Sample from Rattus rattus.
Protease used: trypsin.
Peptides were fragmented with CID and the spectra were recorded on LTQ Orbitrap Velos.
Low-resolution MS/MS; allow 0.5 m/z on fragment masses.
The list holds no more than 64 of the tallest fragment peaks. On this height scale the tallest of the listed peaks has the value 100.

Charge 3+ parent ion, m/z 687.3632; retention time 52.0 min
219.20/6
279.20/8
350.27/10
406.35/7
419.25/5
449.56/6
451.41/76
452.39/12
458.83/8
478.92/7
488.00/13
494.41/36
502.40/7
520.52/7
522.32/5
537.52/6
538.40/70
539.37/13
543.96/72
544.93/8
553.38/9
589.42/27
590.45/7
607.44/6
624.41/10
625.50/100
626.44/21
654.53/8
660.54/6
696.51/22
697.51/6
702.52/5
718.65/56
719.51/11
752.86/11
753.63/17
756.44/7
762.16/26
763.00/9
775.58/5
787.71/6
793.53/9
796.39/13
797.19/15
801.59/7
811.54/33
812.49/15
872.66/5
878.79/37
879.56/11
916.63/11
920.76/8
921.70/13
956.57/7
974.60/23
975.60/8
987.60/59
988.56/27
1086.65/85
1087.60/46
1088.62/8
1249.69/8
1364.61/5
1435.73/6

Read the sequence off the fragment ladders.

At charge 3+, a precursor m/z of 687.3632 gives a neutral mass of 2059.068 Da.

For the y series, read from the C-terminus and start from water plus a proton (19.018):
y1 451.41: +432.39 = K(+304.21)
y2 538.40: +86.99 = S
y3 625.50: +87.10 = S
y4 696.51: +71.01 = A
y5 811.54: +115.03 = D
y6 974.60: +163.06 = Y
Last y -> MH+ (whole peptide): 1085.48 = residues left unassigned

b ions in order from the N-terminus, measured from a proton (1.007):
b1 406.35: +405.34 = T with the terminal +304.21
b2 553.38: +147.03 = F
b3 654.53: +101.15 = T
b4 801.59: +147.06 = F
b5 916.63: +115.04 = D
b6 987.60: +70.97 = A
b7 1086.65: +99.05 = V
b8 1249.69: +163.04 = Y
b9 1364.61: +114.92 = D
b10 1435.73: +71.12 = A
The gap from the last b ion to the whole peptide (MH+, less water) is 606.33, which corresponds to residues left unassigned

Assigned peptide (itraq8)-TFTFDAVYDASSK(itraq8), theoretical mass 2059.072 Da.

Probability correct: 99%
Peak annotations: b1 (406.35) | y1 (451.41) | y1 isotope (452.39) | b5^2 (458.83) | y6-18^2 (478.92) | y6^2 (488.00) | b6^2 (494.41) | y2-18 (520.52) | y7^2 (537.52) | y2 (538.40) | y2 isotope (539.37) | b7^2 (543.96) | b2 (553.38) | y3-18 (607.44) | y3 (625.50) | b3 (654.53) | y4 (696.51) | y4 isotope (697.51) | b10^2 (718.65) | b11-18^2 (752.86) | b11^2 (762.16) | y5-18 (793.53) | b12-18^2 (796.39) | b4 (801.59) | y5 (811.54) | y5 isotope (812.49) | b5 (916.63) | y6-18 (956.57) | y6 (974.60) | y6 isotope (975.60) | b6 (987.60) | b6 isotope (988.56) | b7 (1086.65) | b7 isotope (1087.60) | b8 (1249.69) | b9 (1364.61) | b10 (1435.73)